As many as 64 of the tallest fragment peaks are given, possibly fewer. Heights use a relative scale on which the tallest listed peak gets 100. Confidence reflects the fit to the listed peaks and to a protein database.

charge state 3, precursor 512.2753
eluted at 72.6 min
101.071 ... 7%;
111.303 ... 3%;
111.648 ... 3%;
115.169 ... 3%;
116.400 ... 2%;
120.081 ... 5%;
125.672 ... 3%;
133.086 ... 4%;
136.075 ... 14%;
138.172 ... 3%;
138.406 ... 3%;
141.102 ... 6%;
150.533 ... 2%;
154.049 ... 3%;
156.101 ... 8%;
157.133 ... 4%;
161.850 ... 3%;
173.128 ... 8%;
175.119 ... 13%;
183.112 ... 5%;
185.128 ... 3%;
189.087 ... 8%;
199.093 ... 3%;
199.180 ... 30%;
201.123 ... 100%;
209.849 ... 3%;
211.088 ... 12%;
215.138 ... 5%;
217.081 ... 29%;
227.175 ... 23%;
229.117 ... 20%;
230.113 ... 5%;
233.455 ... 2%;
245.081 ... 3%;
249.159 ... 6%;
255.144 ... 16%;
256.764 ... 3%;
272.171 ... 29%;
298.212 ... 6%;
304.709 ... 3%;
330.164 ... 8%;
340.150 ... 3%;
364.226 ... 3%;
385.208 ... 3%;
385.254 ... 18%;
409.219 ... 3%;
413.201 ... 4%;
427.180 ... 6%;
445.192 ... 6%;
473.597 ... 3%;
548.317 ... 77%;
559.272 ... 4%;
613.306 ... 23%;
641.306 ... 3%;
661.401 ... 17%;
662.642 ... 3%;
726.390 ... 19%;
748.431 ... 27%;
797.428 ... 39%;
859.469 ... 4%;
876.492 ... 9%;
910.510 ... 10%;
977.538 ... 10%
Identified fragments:
  175.12 y1
  272.17 y2
  385.25 y3
  548.32 y4
  661.40 y5
  748.43 y6
  876.49 y7
  977.54 y8
  229.12 b2
  445.19 b4
  255.14 y2-17
  859.47 y7-17
  427.18 b4-18
  641.31 b6-18
  201.12 a2
  189.09 int SE-28
  215.14 int LT
  217.08 int SE
  230.11 int TQ
  330.16 int ISE
  101.07 imm(Q)
  136.08 imm(Y)
Top hit: DISELTQSIYIPR [firm]
Modified residues: none; Calculated mass: 1533.8039 Da; Precursor mass error: +0.1 ppm; Bond coverage: 10 of 12; From protein: H(+)-transporting two-sector ATPase (LOC116298244, A0A6P8IB06); Residues: 113-125

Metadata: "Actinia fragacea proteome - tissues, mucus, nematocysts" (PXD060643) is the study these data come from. Material from Actinia fragacea was analysed. Sample conditions: material: nematocysts; extract: SDT buffer protein extract, trypsin digest. Digestion of the proteins employed trypsin. The spectra were recorded on Q Exactive HF.